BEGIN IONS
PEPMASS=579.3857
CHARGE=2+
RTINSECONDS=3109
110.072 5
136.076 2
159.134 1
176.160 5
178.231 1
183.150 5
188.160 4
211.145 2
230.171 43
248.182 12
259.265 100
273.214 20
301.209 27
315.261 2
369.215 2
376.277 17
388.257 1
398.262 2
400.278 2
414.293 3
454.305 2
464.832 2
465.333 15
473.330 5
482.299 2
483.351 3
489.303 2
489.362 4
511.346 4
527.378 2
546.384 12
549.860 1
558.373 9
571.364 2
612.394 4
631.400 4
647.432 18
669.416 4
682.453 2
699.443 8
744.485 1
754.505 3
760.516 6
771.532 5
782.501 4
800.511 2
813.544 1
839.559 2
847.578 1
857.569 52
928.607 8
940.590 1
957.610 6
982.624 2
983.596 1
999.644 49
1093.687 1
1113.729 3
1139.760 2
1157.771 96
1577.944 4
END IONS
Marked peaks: 376.277 (y1) | 489.362 (y2) | 546.384 (y3) | 647.432 (y4) | 760.516 (y5) | 857.569 (y6) | 301.209 (b1) | 398.262 (b2) | 511.346 (b3) | 612.394 (b4) | 669.416 (b5) | 782.501 (b6) | 839.559 (y6-H2O) | 273.214 (a1) | 483.351 (a3) | 754.505 (a6) | 1157.771 (parent) | 369.215 (internal-PLTG) | 482.299 (internal-PLTGL) | 230.171 (cleaved tag)
Proposed sequence: [TMT6plex]-APLTGLK[TMT6plex]
Probability correct: 0.99
Formula: C48[13C]8H98N10[15N]2O13; Mass error: -1.5 ppm; Intensity explained: 53%; Bond coverage: 6 of 6; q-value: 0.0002; Protein: Putative lipoprotein YerB (yerB, O34968); Protein positions: 35-41; Order not fixed by the main ion series: none

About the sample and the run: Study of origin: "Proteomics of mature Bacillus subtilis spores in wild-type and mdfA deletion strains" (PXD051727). Organism(s): Bacillus subtilis PY79. The sample: strain: PY79; material: mature spores; extract: high pH reversed-phase peptide fraction; fraction: 7. The proteins were cleaved with trypsin. Which instrument? Orbitrap Fusion.